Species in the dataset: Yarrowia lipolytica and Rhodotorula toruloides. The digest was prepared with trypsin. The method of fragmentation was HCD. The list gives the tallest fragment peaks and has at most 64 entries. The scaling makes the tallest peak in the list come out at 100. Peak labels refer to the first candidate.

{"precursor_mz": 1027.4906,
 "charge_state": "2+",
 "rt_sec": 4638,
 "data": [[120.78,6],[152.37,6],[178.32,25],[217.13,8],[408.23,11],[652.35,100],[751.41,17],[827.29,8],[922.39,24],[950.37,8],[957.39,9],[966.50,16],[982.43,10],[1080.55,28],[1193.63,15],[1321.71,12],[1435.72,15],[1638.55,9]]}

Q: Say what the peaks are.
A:
m/z 408.23: y4
m/z 652.35: y6
m/z 751.41: y7
m/z 966.50: y9
m/z 1080.55: y10
m/z 1193.63: y11
m/z 1321.71: y12
m/z 1435.72: y13

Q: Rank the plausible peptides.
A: LNC(+125.05)YNQLNSQVPFGGFK
Confidence in the match: 99%

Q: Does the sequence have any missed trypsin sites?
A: No site was missed.

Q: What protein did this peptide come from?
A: Aldehyde dehydrogenase (Rt10032_c03g1479, A0A511KAU6, Rhodotorula toruloides), residues 455 to 471 (shared; other genes: 2).